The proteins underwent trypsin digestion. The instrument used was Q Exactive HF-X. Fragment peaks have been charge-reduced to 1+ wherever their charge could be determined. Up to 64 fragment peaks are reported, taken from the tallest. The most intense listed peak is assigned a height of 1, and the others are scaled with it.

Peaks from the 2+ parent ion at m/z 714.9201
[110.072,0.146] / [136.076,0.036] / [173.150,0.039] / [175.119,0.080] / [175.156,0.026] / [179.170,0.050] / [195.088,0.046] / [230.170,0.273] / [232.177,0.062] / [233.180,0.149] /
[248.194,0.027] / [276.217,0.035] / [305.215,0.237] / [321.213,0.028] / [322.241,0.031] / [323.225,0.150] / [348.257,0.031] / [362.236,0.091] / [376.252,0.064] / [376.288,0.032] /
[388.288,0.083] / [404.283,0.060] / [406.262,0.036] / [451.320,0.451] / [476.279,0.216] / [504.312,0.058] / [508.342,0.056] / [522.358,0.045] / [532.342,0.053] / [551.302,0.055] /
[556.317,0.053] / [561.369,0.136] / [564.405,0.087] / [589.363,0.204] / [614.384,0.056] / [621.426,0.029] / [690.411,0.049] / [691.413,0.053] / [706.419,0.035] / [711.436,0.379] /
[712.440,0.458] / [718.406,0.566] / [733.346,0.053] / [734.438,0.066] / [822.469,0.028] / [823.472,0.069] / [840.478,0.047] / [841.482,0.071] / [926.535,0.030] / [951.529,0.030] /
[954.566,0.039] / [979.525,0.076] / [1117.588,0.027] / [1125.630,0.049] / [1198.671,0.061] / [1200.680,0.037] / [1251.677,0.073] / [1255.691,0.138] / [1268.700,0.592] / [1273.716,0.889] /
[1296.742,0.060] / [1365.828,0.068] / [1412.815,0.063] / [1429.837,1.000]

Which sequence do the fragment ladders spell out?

Precursor m/z 714.9201 at 2+ works out to 1427.826 Da neutral mass.

Series: y; read from: C-terminus; start: water plus a proton (19.018):
y1 451.320: +432.302 = K(+304.21)
y2 614.384: +163.064 = Y
y3 711.436: +97.052 = P
y4 840.478: +129.042 = E
Delta mass, final y ion to intact peptide (MH+): 588.35 = a mass that would fit Q + R, after taking off the terminal +304.21

b ions, from the N-terminus, starting at a proton (1.007):
b1 362.236: +361.229 = G with the terminal +304.21
b2 476.279: +114.043 = N
b3 589.363: +113.084 = L/I
b4 718.406: +129.043 = E
Between the last b ion and the whole peptide (MH+ - H2O): 692.42 = an unassigned stretch

[TMTpro]-GNIEPYK[TMTpro], calculated mass 1427.827 Da, is the peptide that was matched. The masses do not tell L from I, so that choice is not read from the ladders.

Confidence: 0.99
Fragment annotation: 451.320 -> y1; 614.384 -> y2; 711.436 -> y3; 840.478 -> y4; 362.236 -> b1; 476.279 -> b2; 589.363 -> b3; 718.406 -> b4; 822.469 -> y4-H2O; 561.369 -> a3; 690.411 -> a4; 136.076 -> Imm-Y; 305.215 -> cleaved tag